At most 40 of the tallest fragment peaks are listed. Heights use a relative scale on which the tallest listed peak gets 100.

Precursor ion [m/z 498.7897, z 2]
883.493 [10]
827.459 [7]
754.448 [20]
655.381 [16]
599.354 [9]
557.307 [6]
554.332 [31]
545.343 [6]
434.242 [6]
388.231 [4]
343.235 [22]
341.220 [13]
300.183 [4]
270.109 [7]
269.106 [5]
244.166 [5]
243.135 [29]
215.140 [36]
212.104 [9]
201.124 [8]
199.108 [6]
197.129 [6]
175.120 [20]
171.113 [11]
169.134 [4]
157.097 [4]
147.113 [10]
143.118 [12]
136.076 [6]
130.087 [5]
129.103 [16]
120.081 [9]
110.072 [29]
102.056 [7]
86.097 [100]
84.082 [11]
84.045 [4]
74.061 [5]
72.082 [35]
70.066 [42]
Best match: IEVTPNPVK
Estimated probability: 0.99
Close rivals: none found
Theoretical neutral mass: 995.5651 Da; Explained intensity: 74%; Protein match: LPXTG cell wall anchor domain-containing protein (SRIMR7_31705, A0ABY3ZA13); Protein positions: 32-40; Organism: Streptomyces rimosus; Observed mass: 995.565 Da
Ion assignments: y1 at 147.113 | y3 at 343.235 | y5 at 554.332 | y6 at 655.381 | y7 at 754.448 | y8 at 883.493 | b2 at 243.135 | y1-18 at 129.103 | y1-17 at 130.087 | a2 at 215.140 | int(PV-28) at 169.134 | int(TP-28) at 171.113 | int(PV) at 197.129 | int(TP) at 199.108 | int(VT) at 201.124 | int(PN) at 212.104 | Imm-P at 70.066 | Imm-V at 72.082 | Imm-T at 74.061 | Imm-E-18 at 84.045 | Imm-K-17 at 84.082 | Imm-L/I at 86.097 | Imm-E at 102.056

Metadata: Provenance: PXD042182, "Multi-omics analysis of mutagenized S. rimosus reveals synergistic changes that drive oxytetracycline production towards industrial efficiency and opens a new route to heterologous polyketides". Sampled organism(s): Streptomyces rimosus subsp. rimosus. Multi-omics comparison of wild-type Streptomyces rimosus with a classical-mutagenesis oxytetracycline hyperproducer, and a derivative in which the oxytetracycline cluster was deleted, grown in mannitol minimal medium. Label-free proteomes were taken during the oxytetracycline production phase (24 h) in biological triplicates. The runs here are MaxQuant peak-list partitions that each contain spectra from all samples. Sample details: material: cells. The sample was digested using trypsin. The measurements were made on Q Exactive HF. Peaks come from MaxQuant's processed lists, in which most multiply charged fragments are given as 1+.